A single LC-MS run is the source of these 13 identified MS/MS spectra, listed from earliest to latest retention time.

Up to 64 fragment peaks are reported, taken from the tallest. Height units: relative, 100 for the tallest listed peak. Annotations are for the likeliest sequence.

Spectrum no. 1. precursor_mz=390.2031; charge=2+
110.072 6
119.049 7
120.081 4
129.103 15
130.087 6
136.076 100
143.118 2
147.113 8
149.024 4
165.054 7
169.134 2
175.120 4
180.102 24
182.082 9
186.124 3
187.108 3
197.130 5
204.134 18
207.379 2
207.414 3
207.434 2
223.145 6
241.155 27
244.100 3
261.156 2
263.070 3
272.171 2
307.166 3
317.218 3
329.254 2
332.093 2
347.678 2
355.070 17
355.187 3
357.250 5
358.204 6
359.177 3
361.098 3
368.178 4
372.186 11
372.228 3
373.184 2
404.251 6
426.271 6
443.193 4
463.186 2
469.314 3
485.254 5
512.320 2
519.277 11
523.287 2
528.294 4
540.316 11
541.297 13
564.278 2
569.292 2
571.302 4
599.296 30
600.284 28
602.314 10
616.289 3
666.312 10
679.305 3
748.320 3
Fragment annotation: {"y1+ +K": 147.113, "y2+ +G": 204.134, "y3+ +I": 317.218, "y4+ +S": 404.251, "y5+ +D": 519.277, "y6+ +M[Oxidation]": 666.312, "b4+": 463.186, "y1-H2O+": 129.103, "y1-NH3+": 130.087, "y2-H2O+": 186.124, "y2-NH3+": 187.108, "y6-CH4SO+": 602.314, "b2-CH4SO+": 197.130, "b6-CH4SO+": 569.292, "p-CH4SO++": 358.204}
Possible sequences:
1) LM[Oxidation]DSIGK (prob. 0.90)

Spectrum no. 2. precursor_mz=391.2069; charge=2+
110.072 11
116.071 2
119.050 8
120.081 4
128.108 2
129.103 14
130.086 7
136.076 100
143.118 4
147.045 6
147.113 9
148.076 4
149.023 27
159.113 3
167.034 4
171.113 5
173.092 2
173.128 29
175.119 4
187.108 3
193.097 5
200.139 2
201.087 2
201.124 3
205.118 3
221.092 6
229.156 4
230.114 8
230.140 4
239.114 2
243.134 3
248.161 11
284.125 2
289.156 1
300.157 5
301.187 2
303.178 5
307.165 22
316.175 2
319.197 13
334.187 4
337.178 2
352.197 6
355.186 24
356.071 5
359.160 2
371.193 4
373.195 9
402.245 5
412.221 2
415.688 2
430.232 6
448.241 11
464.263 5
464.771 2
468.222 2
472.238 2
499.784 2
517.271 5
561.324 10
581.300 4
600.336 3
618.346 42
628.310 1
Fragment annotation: {"y1+ +K": 147.113, "y2+ +T": 248.161, "y3+ +A": 319.197, "y4+ +E": 448.241, "y5+ +I": 561.324, "y6+ +G": 618.346, "b2+ +YG": 221.092, "y1-H2O+": 129.103, "y1-NH3+": 130.086, "y3-H2O+": 301.187, "y4-H2O+": 430.232, "y6-H2O+": 600.336, "a2+": 193.097, "int. GI-CO": 143.118, "int. GI": 171.113, "int. AT": 173.092, "int. EA": 201.087, "int. IE": 243.134, "int. GIE": 300.157, "int. GIEA": 371.193, "imm Y": 136.076}
Possible sequences:
1) YGIEATK (prob. 0.99)

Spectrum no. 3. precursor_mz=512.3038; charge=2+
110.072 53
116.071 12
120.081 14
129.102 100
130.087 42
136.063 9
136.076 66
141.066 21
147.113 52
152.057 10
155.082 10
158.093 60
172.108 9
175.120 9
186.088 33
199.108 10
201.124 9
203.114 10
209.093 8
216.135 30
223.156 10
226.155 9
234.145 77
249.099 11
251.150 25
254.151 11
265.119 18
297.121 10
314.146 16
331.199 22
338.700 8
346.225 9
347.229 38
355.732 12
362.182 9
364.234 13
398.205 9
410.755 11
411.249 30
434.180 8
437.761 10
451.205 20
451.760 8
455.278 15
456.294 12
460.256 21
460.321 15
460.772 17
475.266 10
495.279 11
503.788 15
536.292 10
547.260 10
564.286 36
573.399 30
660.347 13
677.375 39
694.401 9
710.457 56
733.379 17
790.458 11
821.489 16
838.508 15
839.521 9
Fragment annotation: {"y1+ +K": 147.113, "y2+ +S": 234.145, "y3+ +L": 347.229, "y5+ +LL": 573.399, "y6+ +H": 710.457, "y6++": 355.732, "y7+ +Q": 838.508, "y8++ +A": 455.278, "b2+ +NA": 186.088, "b3+ +Q": 314.146, "b4+ +H": 451.205, "b5+ +L": 564.286, "b6+ +L": 677.375, "b7+ +L": 790.458, "y1-H2O+": 129.102, "y1-NH3+": 130.087, "y2-H2O+": 216.135, "y7-NH3+": 821.489, "y7-H2O++": 410.755, "y7-NH3++": 411.249, "b3-NH3+": 297.121, "b4-NH3+": 434.180, "b5-NH3+": 547.260, "b6-NH3+": 660.347, "a2+": 158.093, "a5+": 536.292, "p-NH3++": 503.788, "int. LS": 201.124, "int. HL-CO": 223.156, "int. HL": 251.150, "int. HLL": 364.234, "imm H": 110.072}
Possible sequences:
1) NAQHLLLSK (prob. 0.99)

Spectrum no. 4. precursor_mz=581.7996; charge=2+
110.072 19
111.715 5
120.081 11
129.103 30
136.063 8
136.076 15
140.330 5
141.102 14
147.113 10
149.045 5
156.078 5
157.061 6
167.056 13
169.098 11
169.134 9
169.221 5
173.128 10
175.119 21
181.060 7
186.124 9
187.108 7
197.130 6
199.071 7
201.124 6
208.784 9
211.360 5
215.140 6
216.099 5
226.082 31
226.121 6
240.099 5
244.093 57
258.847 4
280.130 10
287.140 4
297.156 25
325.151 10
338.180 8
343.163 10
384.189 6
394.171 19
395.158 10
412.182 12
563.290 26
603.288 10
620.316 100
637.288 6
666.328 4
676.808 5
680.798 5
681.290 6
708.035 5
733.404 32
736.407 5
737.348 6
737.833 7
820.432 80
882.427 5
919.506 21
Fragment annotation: {"y1+ +R": 175.119, "y2+ +Y": 338.180, "y4+ +PQ": 563.290, "y5+ +G": 620.316, "y6+ +L": 733.404, "y7+ +S": 820.432, "y8+ +V": 919.506, "b2+ +EN": 244.093, "b3+ +V": 343.163, "y5-NH3+": 603.288, "b2-H2O+": 226.082, "b3-H2O+": 325.151, "b4-H2O+": 412.182, "a2+": 216.099, "int. VS-H2O": 169.098, "int. SL-CO": 173.128, "int. VS": 187.108, "int. SL": 201.124, "int. PQ": 226.121, "imm Y": 136.076}
Possible sequences:
1) ENVSLGPQYR (prob. 0.99)

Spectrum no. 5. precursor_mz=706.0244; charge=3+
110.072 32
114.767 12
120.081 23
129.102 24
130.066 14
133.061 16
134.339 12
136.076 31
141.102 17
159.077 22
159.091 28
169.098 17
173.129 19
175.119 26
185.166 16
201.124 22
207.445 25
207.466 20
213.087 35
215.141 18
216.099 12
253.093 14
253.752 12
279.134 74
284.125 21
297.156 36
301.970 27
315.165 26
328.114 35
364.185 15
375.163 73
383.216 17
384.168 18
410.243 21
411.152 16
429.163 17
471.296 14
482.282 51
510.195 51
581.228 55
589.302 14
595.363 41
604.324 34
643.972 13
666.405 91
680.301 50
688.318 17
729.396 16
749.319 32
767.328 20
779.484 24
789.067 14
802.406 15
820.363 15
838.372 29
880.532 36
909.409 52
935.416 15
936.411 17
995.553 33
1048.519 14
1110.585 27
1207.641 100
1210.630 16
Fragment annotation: {"y1+ +R": 175.119, "y3+ +HA": 383.216, "y4+ +V": 482.282, "y5+ +I": 595.363, "y6+ +A": 666.405, "y7+ +L": 779.484, "y8+ +T": 880.532, "y9+ +D": 995.553, "y10+ +D": 1110.585, "y11+ +P": 1207.641, "y11++": 604.324, "b2+ +HD": 253.093, "b5+ +EGA": 510.195, "b6+ +A": 581.228, "b7+ +V": 680.301, "b8+ +S": 767.328, "b8++": 384.168, "b9+ +A": 838.372, "b10+ +A": 909.409, "b8-H2O+": 749.319, "b8-H2O++": 375.163, "b9-H2O+": 820.363, "int. AP-CO": 141.102, "int. SA": 159.077, "int. AP": 169.098, "int. PD": 213.087, "int. APD": 284.125, "int. PDD": 328.114, "int. PDDT": 429.163, "imm H": 110.072}
Possible sequences:
1) HDEGAAVSAAPDDTLAIVHAR (prob. 0.99)

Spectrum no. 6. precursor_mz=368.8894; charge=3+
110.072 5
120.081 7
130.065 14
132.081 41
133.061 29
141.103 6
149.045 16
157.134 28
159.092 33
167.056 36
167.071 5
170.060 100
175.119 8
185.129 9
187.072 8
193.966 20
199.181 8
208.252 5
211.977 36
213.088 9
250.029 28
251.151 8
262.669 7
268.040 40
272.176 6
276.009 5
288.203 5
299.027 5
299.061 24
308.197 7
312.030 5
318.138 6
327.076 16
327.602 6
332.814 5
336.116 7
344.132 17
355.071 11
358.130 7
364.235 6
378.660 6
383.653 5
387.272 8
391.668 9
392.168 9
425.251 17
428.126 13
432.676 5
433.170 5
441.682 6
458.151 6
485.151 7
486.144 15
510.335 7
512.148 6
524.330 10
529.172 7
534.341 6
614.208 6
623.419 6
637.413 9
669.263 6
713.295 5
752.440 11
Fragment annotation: {"y1+ +R": 175.119, "y2+ +L": 288.203, "y3+ +V": 387.272, "y4+ +H": 524.330, "y4++": 262.669, "y5+ +L": 637.413, "y6+ +D": 752.440, "y7++ +P": 425.251, "b2+ +AL": 185.129, "a2+": 157.134, "imm H": 110.072}
Possible sequences:
1) ALAPDLHVLR (prob. 0.90)

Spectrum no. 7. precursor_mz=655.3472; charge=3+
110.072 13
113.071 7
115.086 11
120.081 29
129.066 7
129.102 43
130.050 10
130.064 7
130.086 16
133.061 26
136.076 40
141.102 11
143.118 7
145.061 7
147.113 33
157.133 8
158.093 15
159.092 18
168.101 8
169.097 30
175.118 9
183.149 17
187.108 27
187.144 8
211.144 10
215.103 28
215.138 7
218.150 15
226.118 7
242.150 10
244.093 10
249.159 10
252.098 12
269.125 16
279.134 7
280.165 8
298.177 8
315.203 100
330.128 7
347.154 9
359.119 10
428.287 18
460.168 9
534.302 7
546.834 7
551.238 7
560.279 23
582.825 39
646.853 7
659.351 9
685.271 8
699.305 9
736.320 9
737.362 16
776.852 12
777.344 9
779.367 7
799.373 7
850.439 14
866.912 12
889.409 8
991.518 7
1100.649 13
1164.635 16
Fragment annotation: {"y1+ +K": 147.113, "y2+ +A": 218.150, "y3+ +P": 315.203, "y4+ +I": 428.287, "y9++": 534.302, "y10+ +P": 1164.635, "y10++": 582.825, "y11++ +Q": 646.853, "b2+ +VD": 215.103, "b3+ +D": 330.128, "y1-H2O+": 129.102, "y1-NH3+": 130.086, "y3-NH3+": 298.177, "y10-CH4SO+": 1100.649, "a2+": 187.108, "int. DDQ": 359.119, "int. DDQT": 460.168, "int. PHEM[Oxidation]LI": 737.362, "imm H": 110.072}
Possible sequences:
1) VDDQTLQPHEM[Oxidation]LIIPAK (prob. 0.99)

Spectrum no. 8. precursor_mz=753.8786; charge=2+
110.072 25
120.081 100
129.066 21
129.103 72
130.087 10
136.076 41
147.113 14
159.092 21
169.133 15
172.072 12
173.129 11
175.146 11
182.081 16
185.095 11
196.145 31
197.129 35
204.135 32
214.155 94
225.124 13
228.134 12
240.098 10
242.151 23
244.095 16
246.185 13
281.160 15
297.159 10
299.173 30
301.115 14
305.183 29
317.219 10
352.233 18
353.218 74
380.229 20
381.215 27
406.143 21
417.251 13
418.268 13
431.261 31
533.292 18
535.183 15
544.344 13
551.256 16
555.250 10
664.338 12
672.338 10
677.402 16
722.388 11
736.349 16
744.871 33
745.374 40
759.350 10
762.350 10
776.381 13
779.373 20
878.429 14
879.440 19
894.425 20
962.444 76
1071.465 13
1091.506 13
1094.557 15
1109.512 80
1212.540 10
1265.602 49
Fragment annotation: {"y1+ +K": 147.113, "y2+ +G": 204.135, "y3+ +T": 305.183, "y4+ +L": 418.268, "y5+ +D": 533.292, "y7+ +NE": 776.381, "y9+ +GE": 962.444, "y10+ +F": 1109.512, "y12+ +GV": 1265.602, "b2+ +QI": 242.151, "b3+ +G": 299.173, "y1-H2O+": 129.103, "y1-NH3+": 130.087, "y7-NH3+": 759.350, "y10-H2O+": 1091.506, "b2-NH3+": 225.124, "b3-H2O+": 281.160, "b4-H2O+": 380.229, "b4-NH3+": 381.215, "b10-H2O+": 1071.465, "a2+": 214.155, "p-H2O++": 744.871, "p-NH3++": 745.374, "int. EN": 244.095, "int. GEN": 301.115, "int. IGVF": 417.251, "imm F": 120.081}
Possible sequences:
1) QIGVFGENEDLTGK (prob. 0.99)

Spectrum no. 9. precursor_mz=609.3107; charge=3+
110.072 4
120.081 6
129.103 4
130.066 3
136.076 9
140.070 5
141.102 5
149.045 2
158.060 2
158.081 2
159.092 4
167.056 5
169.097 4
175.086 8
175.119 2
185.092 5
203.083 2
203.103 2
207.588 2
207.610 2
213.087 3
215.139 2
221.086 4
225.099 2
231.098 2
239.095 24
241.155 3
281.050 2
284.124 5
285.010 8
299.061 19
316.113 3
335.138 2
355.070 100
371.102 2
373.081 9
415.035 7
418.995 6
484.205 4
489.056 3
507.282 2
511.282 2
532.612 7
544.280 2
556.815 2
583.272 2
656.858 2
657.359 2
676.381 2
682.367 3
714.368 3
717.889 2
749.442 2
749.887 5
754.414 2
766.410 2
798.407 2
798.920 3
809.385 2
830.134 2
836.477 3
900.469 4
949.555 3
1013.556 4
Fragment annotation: {"y1+ +R": 175.119, "y5+": 676.381, "y7+ +SH": 900.469, "y8+ +I": 1013.556, "y8++": 507.282, "y9++ +V": 556.815, "y11++ +AE": 656.858, "y12++ +D": 714.368, "y13++ +A": 749.887, "y14++ +P": 798.407, "y14+++": 532.612, "b2+ +ET": 231.098, "y6-CH4SO+": 749.442, "y7-CH4SO+": 836.477, "y8-CH4SO+": 949.555, "y12-CH4SO++": 682.367, "y13-CH4SO++": 717.889, "y14-CH4SO++": 766.410, "b2-H2O+": 213.087, "a2+": 203.103, "imm H": 110.072, "y11++ M+1": 657.359}
Possible sequences:
1) ETPADAEVISHQLM[Oxidation]LR (prob. 0.90)

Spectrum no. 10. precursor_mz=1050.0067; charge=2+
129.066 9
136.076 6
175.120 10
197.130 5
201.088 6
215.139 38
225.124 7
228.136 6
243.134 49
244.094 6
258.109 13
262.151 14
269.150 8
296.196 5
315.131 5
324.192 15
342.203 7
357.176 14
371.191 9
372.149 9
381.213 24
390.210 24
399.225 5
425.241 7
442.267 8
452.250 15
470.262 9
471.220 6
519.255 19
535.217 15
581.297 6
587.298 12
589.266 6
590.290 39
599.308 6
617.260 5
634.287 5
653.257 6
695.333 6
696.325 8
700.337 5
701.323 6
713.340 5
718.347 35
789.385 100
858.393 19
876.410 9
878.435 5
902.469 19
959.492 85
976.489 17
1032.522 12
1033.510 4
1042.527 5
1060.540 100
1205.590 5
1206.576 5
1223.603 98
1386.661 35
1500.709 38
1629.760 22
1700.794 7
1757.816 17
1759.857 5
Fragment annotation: {"y1+ +R": 175.120, "y2+ +S": 262.151, "y3+ +Q": 390.210, "y4+ +E": 519.255, "y5+ +A": 590.290, "y6+ +Q": 718.347, "y7+ +A": 789.385, "y8+ +I": 902.469, "y9+ +G": 959.492, "y10+ +T": 1060.540, "y11+ +Y": 1223.603, "y12+ +Y": 1386.661, "y13+ +N": 1500.709, "y14+ +E": 1629.760, "y15+ +A": 1700.794, "y16+ +G": 1757.816, "b2+ +EL": 243.134, "b3+ +V": 342.203, "b4+ +G": 399.225, "b5+ +A": 470.262, "b6+ +E": 599.308, "b7+ +N": 713.340, "b8+ +Y": 876.410, "y6-H2O+": 700.337, "y6-NH3+": 701.323, "y10-H2O+": 1042.527, "y11-H2O+": 1205.590, "y11-NH3+": 1206.576, "y18-H2O++": 976.489, "b2-H2O+": 225.124, "b3-H2O+": 324.192, "b4-H2O+": 381.213, "b5-H2O+": 452.250, "b6-H2O+": 581.297, "b7-H2O+": 695.333, "b7-NH3+": 696.325, "b8-H2O+": 858.393, "a2+": 215.139, "a5+": 442.267, "int. GA": 129.066, "int. AE": 201.088, "int. VGA": 228.136, "int. EN": 244.094, "int. EQ": 258.109, "int. AEN": 315.131, "int. VGAE": 357.176, "int. GAEN": 372.149, "imm Y": 136.076}
Possible sequences:
1) ELVGAENYYTGIAQAEQSR (prob. 0.99)

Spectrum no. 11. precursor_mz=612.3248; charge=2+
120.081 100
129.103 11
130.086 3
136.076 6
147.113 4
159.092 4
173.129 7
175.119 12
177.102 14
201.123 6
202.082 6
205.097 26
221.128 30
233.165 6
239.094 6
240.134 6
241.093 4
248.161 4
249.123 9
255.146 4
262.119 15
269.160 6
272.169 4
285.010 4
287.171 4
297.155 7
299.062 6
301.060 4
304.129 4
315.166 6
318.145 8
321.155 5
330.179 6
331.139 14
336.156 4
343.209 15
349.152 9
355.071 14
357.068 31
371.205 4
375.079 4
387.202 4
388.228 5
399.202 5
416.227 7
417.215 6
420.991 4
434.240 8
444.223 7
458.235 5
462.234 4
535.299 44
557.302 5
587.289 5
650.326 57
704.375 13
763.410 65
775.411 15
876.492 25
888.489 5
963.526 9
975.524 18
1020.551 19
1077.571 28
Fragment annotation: {"y1+ +R": 175.119, "y2+ +P": 272.169, "y3+ +A": 343.209, "y4+ +D": 458.235, "y5+ +V": 557.302, "y6+ +F": 704.375, "y7+ +A": 775.411, "y8+ +L": 888.489, "y9+ +S": 975.524, "b2+ +TF": 249.123, "b3+ +S": 336.156, "y2-NH3+": 255.146, "b3-H2O+": 318.145, "a2+": 221.128, "imm F": 120.081}
Possible sequences:
1) TFSLAFVDAPR (prob. 0.99)

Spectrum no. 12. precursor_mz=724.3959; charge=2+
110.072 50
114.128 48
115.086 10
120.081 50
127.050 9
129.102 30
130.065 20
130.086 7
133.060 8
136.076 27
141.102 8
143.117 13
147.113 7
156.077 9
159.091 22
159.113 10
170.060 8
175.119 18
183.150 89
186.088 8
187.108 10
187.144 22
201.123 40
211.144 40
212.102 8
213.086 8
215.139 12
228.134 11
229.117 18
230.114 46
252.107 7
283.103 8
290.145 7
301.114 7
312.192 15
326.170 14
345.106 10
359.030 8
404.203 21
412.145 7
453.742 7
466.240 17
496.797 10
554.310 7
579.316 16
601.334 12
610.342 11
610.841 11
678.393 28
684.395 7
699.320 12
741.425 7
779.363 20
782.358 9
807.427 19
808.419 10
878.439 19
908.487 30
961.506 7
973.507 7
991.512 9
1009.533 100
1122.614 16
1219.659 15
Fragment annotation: {"y1+ +R": 175.119, "y3+ +YQ": 466.240, "y4+ +L": 579.316, "y5+ +V": 678.393, "y6+ +E": 807.427, "y7+ +T": 908.487, "y8+ +T": 1009.533, "y9+ +I": 1122.614, "y10+ +P": 1219.659, "y10++": 610.342, "b2+ +DL": 229.117, "b3+ +P": 326.170, "y8-H2O+": 991.512, "y10-H2O++": 601.334, "a2+": 201.123, "int. PIT": 312.192, "imm Y": 136.076, "y10++ M+1": 610.841}
Possible sequences:
1) DLPITTEVLYQR (prob. 0.99)

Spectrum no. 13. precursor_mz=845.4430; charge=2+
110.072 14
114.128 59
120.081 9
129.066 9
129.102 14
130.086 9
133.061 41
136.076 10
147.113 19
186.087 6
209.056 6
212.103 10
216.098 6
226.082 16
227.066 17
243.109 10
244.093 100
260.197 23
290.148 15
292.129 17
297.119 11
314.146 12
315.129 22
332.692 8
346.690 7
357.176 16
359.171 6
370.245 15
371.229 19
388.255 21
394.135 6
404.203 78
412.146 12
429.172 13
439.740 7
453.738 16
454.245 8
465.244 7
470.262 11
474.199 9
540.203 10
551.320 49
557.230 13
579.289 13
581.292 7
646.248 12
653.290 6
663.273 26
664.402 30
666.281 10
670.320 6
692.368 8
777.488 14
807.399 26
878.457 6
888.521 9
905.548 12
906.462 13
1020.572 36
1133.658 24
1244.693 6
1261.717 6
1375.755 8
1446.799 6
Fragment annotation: {"y1+ +K": 147.113, "y2+ +I": 260.197, "y3+ +Q": 388.255, "y4+ +Y": 551.320, "y5+ +L": 664.402, "y6+ +L": 777.488, "y7+ +Q": 905.548, "y8+ +D": 1020.572, "y9+ +L": 1133.658, "y10+ +Q": 1261.717, "y11+ +N": 1375.755, "y12+ +A": 1446.799, "b2+ +DQ": 244.093, "b3+ +A": 315.129, "b4+ +N": 429.172, "b5+ +Q": 557.230, "b6+ +L": 670.320, "y1-H2O+": 129.102, "y1-NH3+": 130.086, "y3-H2O+": 370.245, "y3-NH3+": 371.229, "y7-NH3+": 888.521, "y10-NH3+": 1244.693, "b2-H2O+": 226.082, "b2-NH3+": 227.066, "b3-H2O+": 297.119, "b4-NH3+": 412.146, "b5-NH3+": 540.203, "b6-NH3+": 653.290, "a2+": 216.098, "int. AN": 186.087, "int. NQ": 243.109, "int. YQ": 292.129, "int. QAN": 314.146, "int. QLD": 357.176, "int. LDQL": 470.262, "imm Y": 136.076}
Possible sequences:
1) DQANQLDQLLYQIK (prob. 0.99)

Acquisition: Proteins were cut into peptides with trypsin. MS instrument: Q Exactive | fragmentation: HCD.